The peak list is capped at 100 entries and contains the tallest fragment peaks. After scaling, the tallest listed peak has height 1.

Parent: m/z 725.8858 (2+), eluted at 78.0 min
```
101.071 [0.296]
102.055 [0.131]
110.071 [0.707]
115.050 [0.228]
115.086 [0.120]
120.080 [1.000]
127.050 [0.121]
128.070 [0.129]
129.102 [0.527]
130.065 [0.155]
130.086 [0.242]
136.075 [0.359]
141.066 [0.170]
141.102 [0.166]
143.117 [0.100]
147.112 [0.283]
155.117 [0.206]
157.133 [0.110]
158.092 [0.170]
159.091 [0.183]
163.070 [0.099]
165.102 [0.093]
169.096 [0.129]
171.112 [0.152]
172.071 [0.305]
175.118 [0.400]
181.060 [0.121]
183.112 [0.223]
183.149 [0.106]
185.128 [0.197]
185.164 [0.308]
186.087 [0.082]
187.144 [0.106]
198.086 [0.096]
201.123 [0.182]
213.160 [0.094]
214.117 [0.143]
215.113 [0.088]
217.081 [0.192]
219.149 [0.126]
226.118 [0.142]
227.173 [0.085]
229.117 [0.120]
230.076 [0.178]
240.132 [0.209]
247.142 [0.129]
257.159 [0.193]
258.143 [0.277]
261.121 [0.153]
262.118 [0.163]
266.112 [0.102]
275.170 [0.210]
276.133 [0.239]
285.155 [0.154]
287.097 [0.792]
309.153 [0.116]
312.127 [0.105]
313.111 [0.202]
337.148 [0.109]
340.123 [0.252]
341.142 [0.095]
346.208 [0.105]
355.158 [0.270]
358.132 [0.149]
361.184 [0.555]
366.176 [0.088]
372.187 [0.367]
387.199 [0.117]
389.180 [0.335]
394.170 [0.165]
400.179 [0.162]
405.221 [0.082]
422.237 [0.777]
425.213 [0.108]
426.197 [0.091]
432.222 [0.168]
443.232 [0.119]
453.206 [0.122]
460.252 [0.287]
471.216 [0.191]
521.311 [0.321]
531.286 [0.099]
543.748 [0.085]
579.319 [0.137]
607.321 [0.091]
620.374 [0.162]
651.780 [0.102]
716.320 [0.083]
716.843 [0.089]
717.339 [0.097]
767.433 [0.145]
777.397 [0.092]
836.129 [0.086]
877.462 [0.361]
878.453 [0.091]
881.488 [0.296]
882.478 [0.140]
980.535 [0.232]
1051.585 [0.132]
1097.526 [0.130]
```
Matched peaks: 120.080 (F immonium); 287.097 (b4); 422.237 (y3); 361.184 (int(VNF)); 129.102 (y1-H2O); 372.187 (a5); 521.311 (y4); 172.071 (b3); 101.071 (Q immonium); 881.488 (y7); 460.252 (int(VNFV)); 147.112 (y1); 258.143 (y2-NH3); 130.086 (y1-NH3); 115.050 (b2); 275.170 (y2); 257.159 (y2-H2O); 471.216 (b6); 230.076 (int(GGD)); 432.222 (int(AVNF)); 620.374 (y5); 400.179 (b5); 285.155 (int(AVN)); 767.433 (y6); 1051.585 (y9); 453.206 (b6-H2O)
Candidate sequences:
  GGGDLAVNFVVFQK	secure
Chemical formula: C67H103N17O19 | Calculated mass: 1449.7616 Da | Precursor error: -3.1 ppm | Share of listed intensity explained: 42% | Cleavages seen: 12 of 13 | Source protein: Chromosomal replication initiator protein DnaA (dnaA, A0A0K2G696) | Species: Nitrospira moscoviensis | Residues the ladder does not order: none

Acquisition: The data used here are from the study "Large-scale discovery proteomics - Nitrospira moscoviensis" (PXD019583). Sample species: Nitrospira moscoviensis. The sample: run type: fraction series; strain: M-1; genome: NZ_CP011801.1; material: cells; medium: NOB mineral salts medium with nitrite; setting: membrane bioreactor, steady state; extract: soluble protein fraction, high pH reversed-phase fractionated; fraction: high pH fraction 6. Protease for the digest: trypsin. Run on Q Exactive.